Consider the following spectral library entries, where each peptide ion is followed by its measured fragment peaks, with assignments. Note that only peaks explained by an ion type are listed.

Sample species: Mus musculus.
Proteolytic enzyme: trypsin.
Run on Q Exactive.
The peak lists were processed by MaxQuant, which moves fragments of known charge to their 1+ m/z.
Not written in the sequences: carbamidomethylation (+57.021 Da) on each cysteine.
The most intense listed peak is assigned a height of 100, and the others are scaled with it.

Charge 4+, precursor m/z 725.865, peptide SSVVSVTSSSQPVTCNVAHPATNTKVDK
mz=110.071 rel=2 label=H immonium
mz=129.102 rel=4 label=y1-H2O
mz=147.076 rel=4 label=a2
mz=147.113 rel=2 label=y1
mz=157.061 rel=2 label=b2-H2O
mz=159.113 rel=3 label=int(SV-CO)
mz=169.134 rel=6 label=int(PV-CO)
mz=175.071 rel=6 label=b2
mz=187.108 rel=4 label=int(SV)
mz=197.129 rel=3 label=int(PV)
mz=256.129 rel=16 label=b3-H2O
mz=262.140 rel=3 label=y2
mz=274.140 rel=9 label=b3
mz=288.156 rel=2 label=int(SVT)
mz=345.214 rel=2 label=a4
mz=361.208 rel=3 label=y3
mz=373.208 rel=3 label=b4
mz=442.230 rel=5 label=b5-H2O
mz=541.298 rel=4 label=b6-H2O
mz=613.330 rel=2 label=int(PATNTK)
mz=671.318 rel=2 label=int(PVTCNV)
mz=973.531 rel=31 label=y9
mz=1110.591 rel=9 label=y10
mz=1181.628 rel=7 label=y11
mz=1394.741 rel=3 label=y13
mz=1554.769 rel=10 label=y14
mz=1637.801 rel=3 label=y15-H2O
mz=1655.816 rel=33 label=y15
mz=1754.884 rel=9 label=y16
mz=1833.920 rel=9 label=y17-H2O
mz=1851.937 rel=100 label=y17
mz=1961.984 rel=4 label=y18-H2O
mz=1962.973 rel=10 label=y18-NH3
mz=2067.030 rel=5 label=y19
mz=2154.065 rel=5 label=y20
mz=2241.095 rel=5 label=y21
mz=2325.125 rel=2 label=y22-NH3
mz=2342.143 rel=4 label=y22
ID confidence: 0.99

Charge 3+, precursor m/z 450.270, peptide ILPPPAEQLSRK
mz=129.102 rel=22 label=y1-H2O
mz=130.087 rel=8 label=y1-NH3
mz=141.102 rel=9 label=int(PA-CO)
mz=147.113 rel=13 label=y1
mz=167.118 rel=7 label=int(PP-CO)
mz=169.097 rel=10 label=int(PA)
mz=173.128 rel=13 label=int(LS-CO)
mz=183.149 rel=5 label=int(LP-CO)
mz=195.113 rel=14 label=int(PP)
mz=199.180 rel=71 label=a2
mz=201.124 rel=3 label=int(LS)
mz=211.144 rel=3 label=int(LP)
mz=227.175 rel=20 label=b2
mz=242.150 rel=3 label=int(QL)
mz=342.530 rel=5 label=y9^3
mz=363.203 rel=8 label=int(PPPA)
mz=374.882 rel=7 label=y10^3
mz=390.247 rel=11 label=y3
mz=395.193 rel=3 label=int(PPAE)
mz=492.246 rel=5 label=int(PPPAE)
mz=631.384 rel=5 label=y5
mz=760.433 rel=4 label=y6
mz=831.466 rel=7 label=y7
mz=928.522 rel=70 label=y8
mz=1007.554 rel=13 label=y9-H2O
mz=1025.574 rel=100 label=y9
mz=1122.626 rel=32 label=y10
ID confidence: 0.99

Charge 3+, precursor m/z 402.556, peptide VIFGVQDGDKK
mz=120.081 rel=100 label=F immonium
mz=129.102 rel=79 label=y1-H2O
mz=130.087 rel=18 label=y1-NH3
mz=147.113 rel=26 label=y1
mz=185.165 rel=84 label=a2
mz=213.160 rel=18 label=b2
mz=275.208 rel=29 label=y2
mz=304.165 rel=6 label=int(FGV)
mz=423.720 rel=5 label=y8^2
mz=447.256 rel=13 label=y4
mz=562.285 rel=12 label=y5
mz=672.337 rel=8 label=y6-H2O
mz=673.315 rel=18 label=y6-NH3
mz=789.412 rel=7 label=y7
mz=846.433 rel=24 label=y8
mz=993.501 rel=10 label=y9
ID confidence: 0.99

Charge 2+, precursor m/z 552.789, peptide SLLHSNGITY
mz=110.072 rel=31 label=H immonium
mz=136.076 rel=55 label=Y immonium
mz=173.129 rel=22 label=a2
mz=182.081 rel=100 label=y1
mz=187.144 rel=5 label=int(IT-CO)
mz=201.123 rel=12 label=b2
mz=215.139 rel=4 label=int(IT)
mz=225.099 rel=5 label=int(HS)
mz=251.151 rel=6 label=int(LH)
mz=265.118 rel=11 label=y2-H2O
mz=283.129 rel=69 label=y2
mz=396.163 rel=6 label=int(HSNG)
mz=423.271 rel=6 label=a4
mz=451.269 rel=15 label=b4
mz=538.299 rel=7 label=b5
mz=652.341 rel=3 label=b6
mz=681.367 rel=6 label=a7
mz=691.353 rel=6 label=b7-H2O
mz=692.334 rel=4 label=b7-NH3
mz=709.363 rel=45 label=b7
mz=794.449 rel=11 label=a8
mz=804.430 rel=7 label=b8-H2O
mz=822.447 rel=15 label=b8
mz=905.476 rel=6 label=b9-H2O
ID confidence: 0.99